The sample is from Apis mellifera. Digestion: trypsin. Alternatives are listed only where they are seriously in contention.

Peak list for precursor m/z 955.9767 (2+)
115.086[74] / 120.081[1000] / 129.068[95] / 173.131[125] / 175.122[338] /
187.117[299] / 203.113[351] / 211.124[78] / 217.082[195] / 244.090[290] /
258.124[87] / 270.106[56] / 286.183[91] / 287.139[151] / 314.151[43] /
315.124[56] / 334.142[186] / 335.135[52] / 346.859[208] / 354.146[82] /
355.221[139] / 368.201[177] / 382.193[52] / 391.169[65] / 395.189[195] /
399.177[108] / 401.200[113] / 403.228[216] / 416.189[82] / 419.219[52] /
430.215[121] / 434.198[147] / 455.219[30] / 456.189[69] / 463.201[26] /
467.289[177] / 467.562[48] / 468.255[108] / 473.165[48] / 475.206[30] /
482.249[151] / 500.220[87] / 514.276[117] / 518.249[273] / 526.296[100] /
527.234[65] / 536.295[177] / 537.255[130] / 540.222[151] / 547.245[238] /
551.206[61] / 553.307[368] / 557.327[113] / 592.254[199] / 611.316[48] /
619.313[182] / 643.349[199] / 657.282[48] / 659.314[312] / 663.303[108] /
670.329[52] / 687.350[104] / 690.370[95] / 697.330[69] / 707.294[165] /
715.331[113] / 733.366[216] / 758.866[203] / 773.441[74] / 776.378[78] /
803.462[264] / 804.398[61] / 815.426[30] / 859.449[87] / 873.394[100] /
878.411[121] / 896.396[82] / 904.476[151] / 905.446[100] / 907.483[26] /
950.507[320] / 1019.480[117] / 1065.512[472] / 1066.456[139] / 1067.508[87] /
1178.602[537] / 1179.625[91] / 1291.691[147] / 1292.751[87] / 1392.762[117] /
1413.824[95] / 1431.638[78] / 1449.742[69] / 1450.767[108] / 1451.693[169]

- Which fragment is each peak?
  immonium F 120.081 | b2 129.068 | y1 175.122 | internal GEG 244.090 | b3-H2O 258.124 | internal IAT 286.183 | internal FGE 334.142 | internal FGEG 391.169 | internal EGTL 401.200 | y3 403.228 | y4 518.249 | y5 619.313 | y6 690.370 | b8-H2O 715.331 | b8 733.366 | y7 803.462 | y8 950.507 | y9 1065.512 | y10 1178.602 | y10 13C 1179.625 | y11 1291.691 | y12 1392.762 | y13 1449.742 | y13 13C 1450.767

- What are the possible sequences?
  GAFGEGTLLDFIATDIDR [0.99]

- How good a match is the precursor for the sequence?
  The deviation from the calculated m/z of 955.9784 is -1.7 ppm.

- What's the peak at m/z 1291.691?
  The peak at m/z 1291.691 belongs to y11, i.e. the last 11 residues (LLDFIATDIDR), charge 1+.

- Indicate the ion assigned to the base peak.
  The peak at m/z 120.081 is immonium F: the immonium ion of phenylalanine.